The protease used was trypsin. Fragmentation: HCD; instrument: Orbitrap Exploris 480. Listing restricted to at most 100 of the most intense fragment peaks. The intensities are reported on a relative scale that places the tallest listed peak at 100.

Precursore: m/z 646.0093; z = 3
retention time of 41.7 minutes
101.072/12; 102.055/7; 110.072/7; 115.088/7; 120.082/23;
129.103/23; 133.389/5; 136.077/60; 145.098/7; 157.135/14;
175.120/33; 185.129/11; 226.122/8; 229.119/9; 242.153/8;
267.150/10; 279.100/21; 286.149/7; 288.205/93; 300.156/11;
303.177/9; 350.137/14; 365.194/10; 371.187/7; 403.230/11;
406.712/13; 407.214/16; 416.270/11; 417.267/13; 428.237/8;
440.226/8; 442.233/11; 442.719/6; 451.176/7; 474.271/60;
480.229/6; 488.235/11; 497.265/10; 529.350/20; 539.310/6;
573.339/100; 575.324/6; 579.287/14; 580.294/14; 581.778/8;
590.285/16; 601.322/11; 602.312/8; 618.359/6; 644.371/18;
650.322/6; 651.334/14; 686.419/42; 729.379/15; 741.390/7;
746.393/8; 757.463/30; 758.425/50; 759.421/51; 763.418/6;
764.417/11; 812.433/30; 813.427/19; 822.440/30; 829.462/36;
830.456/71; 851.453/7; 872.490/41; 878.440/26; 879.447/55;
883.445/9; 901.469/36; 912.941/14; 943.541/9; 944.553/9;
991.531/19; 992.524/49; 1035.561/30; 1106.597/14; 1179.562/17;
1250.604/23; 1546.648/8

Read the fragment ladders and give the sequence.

The precursor's neutral mass is 1935.006 Da, given m/z 646.0093 and charge 3+.

Series: y; read from: C-terminus; start: water plus a proton (19.018):
y1 175.120: +156.102 = R
y2 288.205: +113.085 = L/I
y3 403.230: +115.025 = D
y4 474.271: +71.041 = A
y5 573.339: +99.068 = V
y6 686.419: +113.080 = L/I
y7 757.463: +71.044 = A
y8 872.490: +115.027 = D
y9 1035.561: +163.071 = Y
y10 1106.597: +71.036 = A
Step from the last y ion to MH+: 829.42 = a gap that this step does not resolve

The b series goes from the N-terminus, and its starting value is a proton (1.007):
b ion 488.235: +487.228 = a gap that this step does not resolve
b ion 601.322: +113.087 = L/I
b ion 729.379: +128.057 = Q
b ion 901.469: +172.090 = a gap, perhaps A + T
b ion 1179.562: +278.093 = a gap, perhaps D + Y, or F + M, or M + M(+15.99)
b ion 1250.604: +71.042 = A

Between the cleavages of b 729.379 and y 1106.597, by the precursor mass: 101.04 = T

The steps fix [gap 487.228]LQTAYDALVADLR, where a mass stands for residues that they leave open. Mass does not tell L from I, so L stands for either.

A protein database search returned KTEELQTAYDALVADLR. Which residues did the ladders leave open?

The gap of 487.228 is KTEE, calculated 487.228.
Calculated mass 1934.995 Da; observed 1935.006 Da.

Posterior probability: 99%
Fragment matches: imm(Q) at 101.072, imm(E) at 102.055, imm(Y) at 136.077, internal AL-CO at 157.135, y1 at 175.120, internal AL at 185.129, internal DL at 229.119, internal LQ at 242.153, internal YD at 279.100, y2 at 288.205, internal DAL at 300.156, internal AYD at 350.137, b6^2 at 365.194, y3 at 403.230, b7-H2O^2 at 406.712, y8-NH3^2 at 428.237, b8-H2O^2 at 442.233, b8-NH3^2 at 442.719, y4 at 474.271, b4 at 488.235, y5 at 573.339, b10-NH3^2 at 581.778, b10^2 at 590.285, b5 at 601.322, y6 at 686.419, b6 at 729.379, y7 at 757.463, y8 at 872.490, b8 at 901.469, y9 at 1035.561, y10 at 1106.597, b10 at 1179.562, b11 at 1250.604
Likely co-fragmented peptide: AAAEHVALDLLANDLLQR (3+), giving y2 at 303.177, y4 at 529.350, y6 at 758.425, b8 at 763.418, y7 at 829.462, b9 at 878.440, b10 at 991.531